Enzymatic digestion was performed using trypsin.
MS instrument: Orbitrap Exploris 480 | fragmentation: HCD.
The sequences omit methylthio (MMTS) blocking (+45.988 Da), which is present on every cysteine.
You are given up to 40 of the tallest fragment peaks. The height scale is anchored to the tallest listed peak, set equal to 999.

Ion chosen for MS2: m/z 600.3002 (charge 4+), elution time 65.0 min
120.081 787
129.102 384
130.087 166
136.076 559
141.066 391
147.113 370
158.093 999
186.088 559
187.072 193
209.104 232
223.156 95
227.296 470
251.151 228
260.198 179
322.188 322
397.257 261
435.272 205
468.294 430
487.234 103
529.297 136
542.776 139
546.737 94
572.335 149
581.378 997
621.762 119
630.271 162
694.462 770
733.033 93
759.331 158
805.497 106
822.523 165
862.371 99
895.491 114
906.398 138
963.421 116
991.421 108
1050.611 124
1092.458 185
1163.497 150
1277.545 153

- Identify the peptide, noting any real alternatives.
  NATEERDQFGEANNQIIAHLK
ID confidence: very strong

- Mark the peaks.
  120.081 is F immonium; 129.102 is y1-H2O; 130.087 is y1-NH3; 147.113 is y1; 158.093 is a2; 186.088 is b2; 187.072 is int(GE); 209.104 is int(AH); 223.156 is int(HL-CO); 251.151 is int(HL); 260.198 is y2; 322.188 is int(IAH); 397.257 is y3; 435.272 is int(IIAH); 468.294 is y4; 581.378 is y5; 630.271 is b11-H2O++; 694.462 is y6; 805.497 is y7-NH3; 822.523 is y7; 1050.611 is y9; 1277.545 is b11

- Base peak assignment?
  m/z: 158.093 | Ion: a2 | Description: the first 2 residues (NA), charge 1+, minus CO